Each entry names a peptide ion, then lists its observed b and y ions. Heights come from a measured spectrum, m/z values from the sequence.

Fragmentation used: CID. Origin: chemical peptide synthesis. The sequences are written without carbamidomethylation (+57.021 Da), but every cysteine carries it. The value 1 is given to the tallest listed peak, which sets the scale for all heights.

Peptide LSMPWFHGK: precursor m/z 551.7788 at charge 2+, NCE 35
201.123 : 0.05 (b2)
204.134 : 0.03 (y2)
332.164 : 0.01 (b3)
337.674 : 0.03 (y5++)
341.193 : 0.04 (y3)
386.200 : 0.28 (y6++)
429.217 : 0.01 (b4)
451.721 : 0.66 (y7++)
478.726 : 0.02 (b8++)
488.262 : 0.07 (y4)
495.237 : 0.18 (y8++)
615.296 : 0.01 (b5)
674.341 : 0.06 (y5)
762.364 : 0.02 (b6)
771.394 : 1.00 (y6)
899.423 : 0.04 (b7)
902.434 : 0.12 (y7)
956.445 : 0.03 (b8)
989.466 : 0.04 (y8)

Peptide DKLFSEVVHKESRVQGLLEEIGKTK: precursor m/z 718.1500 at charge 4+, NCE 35
225.806 : 0.06 (y6+++)
244.129 : 0.03 (b2)
248.160 : 0.01 (y2)
357.213 : 0.06 (b3)
433.277 : 0.03 (y4)
459.269 : 0.02 (y8++)
504.282 : 0.03 (b4)
519.970 : 0.01 (y14+++)
528.280 : 0.02 (b9++)
544.322 : 0.01 (y10++)
546.361 : 0.05 (y5)
592.327 : 0.03 (b10++)
605.683 : 0.02 (y16+++)
608.351 : 0.01 (y11++)
651.369 : 0.15 (y17+++)
656.848 : 0.02 (b11++)
657.885 : 0.02 (y12++)
675.404 : 0.05 (y6)
684.392 : 0.04 (y18+++)
689.385 : 0.43 (b18+++)
700.364 : 0.06 (b12++)
732.399 : 0.03 (b19+++)
760.429 : 0.05 (y20+++)
775.413 : 0.09 (b20+++)
779.452 : 0.10 (y14++)
789.439 : 0.22 (y21+++)
804.446 : 0.04 (y7)
813.108 : 0.03 (b21+++)
819.425 : 0.03 (b7)
827.949 : 0.05 (b14++)
832.115 : 0.01 (b22+++)
838.462 : 0.89 (y22+++)
843.973 : 0.10 (y15++)
874.813 : 0.05 (b23+++)
876.157 : 1.00 (y23+++)
891.979 : 0.01 (b15++)
908.020 : 0.13 (y16++)
917.530 : 0.02 (y8)
918.493 : 0.05 (b8)
920.489 : 0.02 (b16++)
977.031 : 0.13 (b17++)
1026.084 : 0.03 (y18++)
1033.573 : 0.02 (b18++)
1075.618 : 0.02 (y19++)
1098.095 : 0.04 (b19++)
1162.616 : 0.04 (b20++)
1219.158 : 0.02 (b21++)
1247.669 : 0.02 (b22++)

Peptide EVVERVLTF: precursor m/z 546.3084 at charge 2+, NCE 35
166.086 : 0.20 (y1)
229.118 : 0.11 (b2)
267.134 : 1.00 (y2)
328.187 : 0.03 (b3)
380.218 : 0.11 (y3)
432.253 : 0.13 (y7++)
457.229 : 0.03 (b4)
463.769 : 0.36 (b8++)
479.286 : 0.05 (y4)
613.330 : 0.05 (b5)
635.388 : 0.15 (y5)
712.399 : 0.10 (b6)
764.430 : 0.18 (y6)
825.483 : 0.67 (b7)
863.499 : 0.29 (y7)
926.531 : 0.24 (b8)

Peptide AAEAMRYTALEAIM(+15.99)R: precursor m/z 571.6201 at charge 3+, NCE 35
175.119 : 0.05 (y1)
253.641 : 0.02 (y4++)
272.124 : 0.04 (b3)
315.655 : 0.01 (b6++)
318.163 : 0.06 (y5++)
322.154 : 0.16 (y2)
343.161 : 0.03 (b4)
374.705 : 0.28 (y6++)
397.187 : 0.02 (b7++)
410.223 : 0.05 (y7++)
435.238 : 0.57 (y3)
447.711 : 0.18 (b8++)
460.747 : 0.05 (y8++)
474.202 : 0.31 (b5)
483.229 : 0.35 (b9++)
506.276 : 0.73 (y4)
539.771 : 0.51 (b10++)
542.279 : 0.04 (y9++)
604.292 : 1.00 (b11++)
620.329 : 0.09 (y10++)
630.303 : 0.14 (b6)
635.318 : 0.80 (y5)
639.811 : 0.49 (b12++)
685.850 : 0.25 (y11++)
696.353 : 0.24 (b13++)
721.368 : 0.41 (y12++)
748.402 : 0.36 (y6)
769.871 : 0.29 (b14++)
785.889 : 0.66 (y13++)
793.366 : 0.04 (b7)
819.439 : 0.18 (y7)
821.408 : 0.05 (y14++)
894.414 : 0.10 (b8)
920.487 : 0.01 (y8)
965.451 : 0.35 (b9)
1078.535 : 0.08 (b10)
1207.578 : 0.01 (b11)